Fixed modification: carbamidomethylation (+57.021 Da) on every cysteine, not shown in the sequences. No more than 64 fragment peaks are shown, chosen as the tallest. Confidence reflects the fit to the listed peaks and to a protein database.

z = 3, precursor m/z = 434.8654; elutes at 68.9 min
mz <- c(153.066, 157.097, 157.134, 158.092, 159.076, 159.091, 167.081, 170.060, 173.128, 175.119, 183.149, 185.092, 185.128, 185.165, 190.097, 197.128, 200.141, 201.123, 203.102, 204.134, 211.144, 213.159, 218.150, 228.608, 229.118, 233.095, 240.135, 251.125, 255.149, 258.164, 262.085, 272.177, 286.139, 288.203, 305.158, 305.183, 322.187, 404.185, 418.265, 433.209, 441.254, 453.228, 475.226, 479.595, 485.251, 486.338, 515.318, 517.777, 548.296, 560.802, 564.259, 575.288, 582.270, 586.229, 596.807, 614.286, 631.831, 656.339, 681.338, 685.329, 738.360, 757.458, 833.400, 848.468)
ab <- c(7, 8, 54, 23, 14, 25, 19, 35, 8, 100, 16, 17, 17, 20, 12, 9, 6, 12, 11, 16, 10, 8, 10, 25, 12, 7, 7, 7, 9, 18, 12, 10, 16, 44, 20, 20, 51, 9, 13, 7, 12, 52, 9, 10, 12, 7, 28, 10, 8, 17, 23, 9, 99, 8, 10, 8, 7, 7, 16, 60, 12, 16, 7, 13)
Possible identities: {"TTTCTGVEMFR": 0.99}
Modified residues: only the fixed ones; Molecular formula: C53H87N15O19S2; Theoretical neutral mass: 1301.5744 Da; Intensity explained: 37%; From protein: Elongation factor Tu (tuf1, Q5LMR5); Residues: 250-260; Organism: Ruegeria pomeroyi; Precursor neutral mass: 1301.574 Da; Residues whose order the peaks leave open: T3-T5
Ion assignments: 158.092 [y1-NH3]; 175.119 [y1]; 185.092 [b2-H2O]; 203.102 [b2]; 286.139 [b3-H2O]; 305.158 [y2-NH3]; 322.187 [y2]; 453.228 [y3]; 564.259 [y4-H2O]; 582.270 [y4]; 681.338 [y5]; 738.360 [y6]

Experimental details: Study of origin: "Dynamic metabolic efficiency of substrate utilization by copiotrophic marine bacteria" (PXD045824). Species in the dataset: Alteromonas macleodii and Ruegeria pomeroyi DSS-3. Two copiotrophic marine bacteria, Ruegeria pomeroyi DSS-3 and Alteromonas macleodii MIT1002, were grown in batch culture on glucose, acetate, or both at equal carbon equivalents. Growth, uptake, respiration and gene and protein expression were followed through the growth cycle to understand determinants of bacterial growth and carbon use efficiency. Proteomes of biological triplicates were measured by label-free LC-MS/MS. The sample: strain: DSS-3; material: cells; medium: glucose + acetate. Digested with trypsin. Which instrument? Orbitrap Fusion.